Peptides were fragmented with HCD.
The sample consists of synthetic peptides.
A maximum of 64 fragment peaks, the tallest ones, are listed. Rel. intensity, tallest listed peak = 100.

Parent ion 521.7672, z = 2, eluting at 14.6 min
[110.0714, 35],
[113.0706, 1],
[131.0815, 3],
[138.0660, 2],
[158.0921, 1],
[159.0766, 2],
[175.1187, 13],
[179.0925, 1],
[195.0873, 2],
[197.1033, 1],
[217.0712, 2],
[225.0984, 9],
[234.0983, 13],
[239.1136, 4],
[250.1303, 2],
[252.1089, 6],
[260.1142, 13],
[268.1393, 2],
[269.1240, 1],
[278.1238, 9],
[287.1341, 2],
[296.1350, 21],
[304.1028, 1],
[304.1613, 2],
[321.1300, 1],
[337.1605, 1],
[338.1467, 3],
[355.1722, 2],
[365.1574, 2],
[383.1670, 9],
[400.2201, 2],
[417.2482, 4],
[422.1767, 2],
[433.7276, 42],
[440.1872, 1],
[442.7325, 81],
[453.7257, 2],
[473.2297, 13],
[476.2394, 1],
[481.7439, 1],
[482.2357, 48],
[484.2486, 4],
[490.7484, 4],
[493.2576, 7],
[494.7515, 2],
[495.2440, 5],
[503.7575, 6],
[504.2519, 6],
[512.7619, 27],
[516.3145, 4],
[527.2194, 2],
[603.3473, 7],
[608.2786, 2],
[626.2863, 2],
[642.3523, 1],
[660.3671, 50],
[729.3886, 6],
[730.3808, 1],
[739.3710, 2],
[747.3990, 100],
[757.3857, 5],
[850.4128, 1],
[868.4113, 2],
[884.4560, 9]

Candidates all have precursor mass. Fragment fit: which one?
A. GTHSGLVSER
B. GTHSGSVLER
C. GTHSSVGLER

The answer is GTHSGSVLER, option B. Per candidate, the matched b and y ions number 14 for A, 18 for B and 14 for C.

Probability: 99%
Interpreted peaks:
110.0714: imm H
131.0815: a_2
158.0921: y_1-NH3
159.0766: b_2
175.1187: y_1
197.1033: HS-CO internal
225.0984: HS internal
239.1136: TH internal
268.1393: a_3
278.1238: b_3-H2O
287.1341: y_2-NH3
296.1350: b_3
304.1613: y_2
355.1722: a_4
365.1574: b_4-H2O
383.1670: b_4
400.2201: y_3-NH3
417.2482: y_3
422.1767: b_5-H2O
433.7276: y_8-H2O++
440.1872: b_5
442.7325: y_8++
484.2486: y_9-H2O++
493.2576: y_9++
512.7619: prec-H2O++
516.3145: y_4
527.2194: b_6
603.3473: y_5
608.2786: b_7-H2O
626.2863: b_7
642.3523: y_6-H2O
660.3671: y_6
729.3886: y_7-H2O
730.3808: y_7-NH3
739.3710: b_8
747.3990: y_7
850.4128: b_9-H2O
868.4113: b_9
884.4560: y_8